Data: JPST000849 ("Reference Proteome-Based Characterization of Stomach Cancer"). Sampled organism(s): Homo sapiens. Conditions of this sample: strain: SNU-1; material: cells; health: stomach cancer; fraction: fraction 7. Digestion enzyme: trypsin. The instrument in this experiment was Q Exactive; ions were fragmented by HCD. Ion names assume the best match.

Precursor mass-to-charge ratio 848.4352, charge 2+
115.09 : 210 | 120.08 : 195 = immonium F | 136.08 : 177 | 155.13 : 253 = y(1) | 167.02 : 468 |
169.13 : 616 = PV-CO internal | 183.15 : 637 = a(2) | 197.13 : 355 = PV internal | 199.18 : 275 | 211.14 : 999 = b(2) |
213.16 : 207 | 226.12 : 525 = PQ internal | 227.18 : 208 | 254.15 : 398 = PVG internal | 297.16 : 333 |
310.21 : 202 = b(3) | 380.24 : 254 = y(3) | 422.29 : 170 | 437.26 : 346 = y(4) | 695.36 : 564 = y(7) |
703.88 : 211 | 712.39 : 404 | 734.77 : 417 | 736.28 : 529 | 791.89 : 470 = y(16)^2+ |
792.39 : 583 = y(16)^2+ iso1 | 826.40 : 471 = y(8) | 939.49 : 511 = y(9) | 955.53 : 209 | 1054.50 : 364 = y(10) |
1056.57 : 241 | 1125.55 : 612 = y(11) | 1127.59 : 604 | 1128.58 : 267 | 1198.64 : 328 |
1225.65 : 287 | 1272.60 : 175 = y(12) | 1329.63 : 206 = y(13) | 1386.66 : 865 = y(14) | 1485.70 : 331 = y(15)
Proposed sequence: LPVGGFADLMGSNGPQK[Label:13C(6)15N(2)] - 99%
Modifications: a heavy SILAC label on K17; Share of listed intensity explained: 64%; Bond coverage: 13 of 16; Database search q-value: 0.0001; Precursor neutral mass: 1694.856 Da; Stretches of unproven order: G11-N13, P15-Q16